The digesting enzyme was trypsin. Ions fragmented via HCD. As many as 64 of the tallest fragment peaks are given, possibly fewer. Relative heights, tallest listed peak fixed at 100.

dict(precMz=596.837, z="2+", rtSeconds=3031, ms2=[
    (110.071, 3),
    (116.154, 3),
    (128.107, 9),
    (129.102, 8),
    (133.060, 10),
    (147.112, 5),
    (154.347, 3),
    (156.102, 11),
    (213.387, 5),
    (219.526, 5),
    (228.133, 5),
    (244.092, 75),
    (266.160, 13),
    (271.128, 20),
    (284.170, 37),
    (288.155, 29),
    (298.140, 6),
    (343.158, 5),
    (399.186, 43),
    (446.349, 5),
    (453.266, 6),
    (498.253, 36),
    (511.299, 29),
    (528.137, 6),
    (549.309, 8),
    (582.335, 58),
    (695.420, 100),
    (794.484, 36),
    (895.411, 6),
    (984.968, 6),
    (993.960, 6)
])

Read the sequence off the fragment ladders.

In neutral form, the 2+ precursor at m/z 596.837 has a mass of 1191.659 Da.

y fragments, read from the C-terminus, starting with one water and one proton (19.018):
y1 147.112: +128.094 = K
y2 284.170: +137.058 = H
y? 511.299: +227.129 = possibly A + R, or L/I + N, or Q + V (order not shown)
y? 582.335: +71.036 = A
y? 695.420: +113.085 = L/I
y? 794.484: +99.064 = V
Mass difference, last y ion to MH+: 398.18 = a stretch that the mass alone does not identify

Reading from the N-terminal end, the b series starts at a proton (1.007):
b1 156.102: +155.095 = L/I with the terminal +42.01
b2 271.128: +115.026 = D
b3 399.186: +128.058 = Q
b4 498.253: +99.067 = V

Sequence with mass gaps: [Acetyl]-LDQVLA(227.129 Da)HK. L is written for L/I.

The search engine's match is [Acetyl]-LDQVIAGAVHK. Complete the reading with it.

GAV weighs 227.127, for the gap of 227.129.
Calculated mass 1191.661 Da; observed 1191.659 Da.

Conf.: 0.99
Fragment ions: y7 at 695.420, internal DQ at 244.092, y6 at 582.335, b3 at 399.186, y2 at 284.170, y8 at 794.484, b4 at 498.253, y5 at 511.299, b2 at 271.128, y2-H2O at 266.160, b1 at 156.102, a1 at 128.107, y1-H2O at 129.102, y9-NH3^2 at 453.266, y1 at 147.112, internal DQV at 343.158, internal QV at 228.133, H immonium at 110.071